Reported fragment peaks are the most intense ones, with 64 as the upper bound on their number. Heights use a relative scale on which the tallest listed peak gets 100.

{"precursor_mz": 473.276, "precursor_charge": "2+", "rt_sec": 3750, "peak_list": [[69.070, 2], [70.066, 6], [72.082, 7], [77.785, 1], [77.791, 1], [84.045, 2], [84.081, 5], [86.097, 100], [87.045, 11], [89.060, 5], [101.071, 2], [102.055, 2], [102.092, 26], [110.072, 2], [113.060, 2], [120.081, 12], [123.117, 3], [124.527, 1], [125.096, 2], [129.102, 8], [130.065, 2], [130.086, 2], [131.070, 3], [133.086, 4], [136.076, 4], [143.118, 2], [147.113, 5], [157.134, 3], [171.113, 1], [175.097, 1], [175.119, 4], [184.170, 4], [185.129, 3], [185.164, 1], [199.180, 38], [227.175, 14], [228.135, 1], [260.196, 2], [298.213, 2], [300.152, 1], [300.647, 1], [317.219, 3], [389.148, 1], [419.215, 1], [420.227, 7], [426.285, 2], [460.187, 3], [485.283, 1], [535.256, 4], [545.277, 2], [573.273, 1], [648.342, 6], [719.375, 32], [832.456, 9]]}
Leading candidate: ILALDCGLK, probability 99%
Modifications: none; Formula: C42H76N10O12S; Theoretical neutral mass: 944.5365 Da; Share of listed intensity explained: 67%; Backbone bonds with an ion: 8 of 8; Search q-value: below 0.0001; Protein's organism: Homo sapiens; Precursor neutral mass: 944.537 Da; Stretches of unproven order: none
Peak annotations: 147.113 y1, 260.196 y2, 317.219 y3, 420.227 y4, 535.256 y5, 648.342 y6, 719.375 y7, 832.456 y8, 227.175 b2, 298.213 b3, 129.102 y1-18, 130.086 y1-17, 199.180 a2, 143.118 internal-GL-28, 157.134 internal-LA-28, 171.113 internal-GL, 185.129 internal-LA, 300.152 internal-ALD, 389.148 internal-LDCG, 84.081 immonium K-17, 86.097 immonium L/I

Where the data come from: The sample derives from Homo sapiens. Sample details: strain: HEK293; material: cell lysate; extract: GFP-Trap affinity pull-down. The protein sample was treated with trypsin for digestion. Fragmentation was carried out by HCD, with Q Exactive HF-X as the instrument.